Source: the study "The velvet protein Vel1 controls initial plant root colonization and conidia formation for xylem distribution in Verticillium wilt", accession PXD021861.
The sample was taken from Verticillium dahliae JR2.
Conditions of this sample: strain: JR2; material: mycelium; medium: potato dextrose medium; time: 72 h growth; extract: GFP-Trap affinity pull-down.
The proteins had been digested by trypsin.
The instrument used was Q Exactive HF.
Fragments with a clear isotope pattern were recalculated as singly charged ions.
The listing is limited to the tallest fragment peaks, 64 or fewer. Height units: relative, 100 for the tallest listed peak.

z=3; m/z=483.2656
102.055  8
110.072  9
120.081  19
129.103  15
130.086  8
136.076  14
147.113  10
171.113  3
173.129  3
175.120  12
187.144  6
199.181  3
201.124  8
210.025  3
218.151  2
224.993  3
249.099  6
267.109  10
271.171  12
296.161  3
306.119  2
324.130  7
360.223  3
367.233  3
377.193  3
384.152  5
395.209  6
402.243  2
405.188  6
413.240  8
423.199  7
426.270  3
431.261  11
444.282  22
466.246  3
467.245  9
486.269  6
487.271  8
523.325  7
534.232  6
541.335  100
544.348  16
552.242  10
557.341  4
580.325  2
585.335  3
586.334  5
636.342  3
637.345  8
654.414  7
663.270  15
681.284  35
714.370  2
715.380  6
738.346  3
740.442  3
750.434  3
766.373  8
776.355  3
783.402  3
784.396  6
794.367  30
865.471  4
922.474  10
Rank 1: EHGVEELLPPTVK 99%
PTMs: none
Explained intensity: 63%
Bond coverage: 9 of 12
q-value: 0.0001
Taxon: Verticillium dahliae
Observed mass: 1446.775 Da
Residues whose order the peaks leave open: E1-H2, P10-V12
Matched peaks:
y(5): 541.34
b(6): 681.28
b(7): 794.37
y(4): 444.28
b(6)-H2O: 663.27
y(1)-H2O: 129.10
y(5)++: 271.17
b(5): 552.24
y(1): 147.11
b(2): 267.11
imm. H: 110.07
a(7): 766.37
y(1)-NH3: 130.09
a(1): 102.06
internal TV: 201.12
b(3): 324.13
y(6): 654.41
b(4): 423.20
y(5)-H2O: 523.33
b(2)-H2O: 249.10
b(4)-H2O: 405.19
b(5)-H2O: 534.23
internal TV-CO: 173.13
internal PPT: 296.16
y(4)-H2O: 426.27
b(7)-H2O: 776.36
b(3)-H2O: 306.12